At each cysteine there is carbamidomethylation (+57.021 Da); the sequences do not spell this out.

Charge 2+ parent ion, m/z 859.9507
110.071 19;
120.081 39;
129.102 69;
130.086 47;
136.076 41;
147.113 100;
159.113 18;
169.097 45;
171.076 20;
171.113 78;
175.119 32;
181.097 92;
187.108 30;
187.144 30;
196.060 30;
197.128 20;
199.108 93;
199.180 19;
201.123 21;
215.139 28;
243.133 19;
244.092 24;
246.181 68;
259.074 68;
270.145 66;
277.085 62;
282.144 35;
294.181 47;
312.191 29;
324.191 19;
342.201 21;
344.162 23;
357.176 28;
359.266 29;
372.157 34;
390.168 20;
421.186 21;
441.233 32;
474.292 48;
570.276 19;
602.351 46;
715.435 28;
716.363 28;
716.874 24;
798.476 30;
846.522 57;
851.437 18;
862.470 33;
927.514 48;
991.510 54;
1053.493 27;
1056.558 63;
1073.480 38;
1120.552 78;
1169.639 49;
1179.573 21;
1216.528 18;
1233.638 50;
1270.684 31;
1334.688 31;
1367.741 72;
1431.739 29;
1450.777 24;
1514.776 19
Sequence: VSTPTLEEM(+15.99)IQDIVK, 99%
Modifications: oxidation on M9
Molecular formula: C74H127N17O27S
Precursor mass error: +3.5 ppm
Intensity explained: 56%
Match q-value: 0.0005
Order taken from the database: V1-S2
Peaks accounted for: y(1) 147.11, y(9) 1120.55, y(12)-CH4SO 1367.74, y(1)-H2O 129.10, y(2) 246.18, b(3)-H2O 270.15, y(9)-CH4SO 1056.56, y(8) 991.51, y(10) 1233.64, y(10)-CH4SO 1169.64, y(8)-CH4SO 927.51, y(4) 474.29, int. PTL-H2O 294.18, y(1)-NH3 130.09, y(5) 602.35, b(2)-H2O 169.10, int. EM(+15.99)I-H2O 372.16, y(7) 862.47, int. PTLE 441.23, y(11) 1334.69, y(11)-CH4SO 1270.68, y(7)-CH4SO 798.48, b(2) 187.11, y(12) 1431.74, int. PTL 312.19, y(3) 359.27, int. IQD 357.18, y(6) 715.44, int. EM(+15.99)I 390.17, y(13)-H2O 1514.78, int. PTLEE 570.28, a(2) 159.11, parent-NH3 2+ 851.44

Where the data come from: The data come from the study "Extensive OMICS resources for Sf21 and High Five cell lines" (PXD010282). The study's record names Spodoptera frugiperda and Trichoplusia ni. Conditions of this sample: strain: Sf21; material: cells; extract: tryptic peptides, high pH reversed-phase prefractionated; method: MaxQuant Andromeda peak list, HCD FTMS. The enzyme used for digestion was trypsin. The peak lists were processed by MaxQuant, which moves fragments of known charge to their 1+ m/z.